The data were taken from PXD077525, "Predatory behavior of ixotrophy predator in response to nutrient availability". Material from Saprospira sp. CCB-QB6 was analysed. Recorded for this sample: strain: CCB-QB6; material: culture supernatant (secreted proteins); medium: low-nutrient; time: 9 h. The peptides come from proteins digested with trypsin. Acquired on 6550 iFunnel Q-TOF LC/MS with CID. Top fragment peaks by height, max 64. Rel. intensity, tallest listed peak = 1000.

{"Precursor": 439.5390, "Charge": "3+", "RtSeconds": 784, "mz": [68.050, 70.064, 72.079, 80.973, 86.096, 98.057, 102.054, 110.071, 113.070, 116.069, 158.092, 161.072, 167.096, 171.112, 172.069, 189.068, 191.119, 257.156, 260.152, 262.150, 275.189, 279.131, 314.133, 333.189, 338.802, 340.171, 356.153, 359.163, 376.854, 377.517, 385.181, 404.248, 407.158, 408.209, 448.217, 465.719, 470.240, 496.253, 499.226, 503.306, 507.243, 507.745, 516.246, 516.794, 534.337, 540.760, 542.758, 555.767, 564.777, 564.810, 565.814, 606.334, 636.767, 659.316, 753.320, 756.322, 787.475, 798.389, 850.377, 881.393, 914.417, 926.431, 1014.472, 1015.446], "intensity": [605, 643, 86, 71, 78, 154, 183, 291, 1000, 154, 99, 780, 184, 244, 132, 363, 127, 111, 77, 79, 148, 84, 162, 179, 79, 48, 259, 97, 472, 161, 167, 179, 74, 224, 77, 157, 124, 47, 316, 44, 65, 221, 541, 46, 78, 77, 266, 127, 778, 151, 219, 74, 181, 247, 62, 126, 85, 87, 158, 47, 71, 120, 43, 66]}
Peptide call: GMPTN[Deamidated]RYYASR (99%)
PTMs: deamidation on N5
Calculated mass: 1315.5979 Da
Error: -2.1 ppm
Matched intensity: 40%
Bonds covered: 8 of 10
Protein match: Peptidase S8 and S53 subtilisin kexin sedolisin (SGRA_3171, H6L0U3)
Residues: 188-198
Measured neutral mass: 1315.595 Da
Marked peaks: imm(P) (70.06), y1-NH3+ (158.09), a2+ (161.07), y3++ (167.10), b2+ (189.07), y2+ (262.15), int. PTN[Deamidated] (314.13), y3+ (333.19), y6++ (408.21), y7++ (465.72), y4+ (496.25), y8-H2O++ (507.24), y8-NH3++ (507.75), y8++ (516.25), y9-H2O++ (555.77), y9++ (564.78), y5+ (659.32), y6-NH3+ (798.39), y8-NH3+ (1014.47)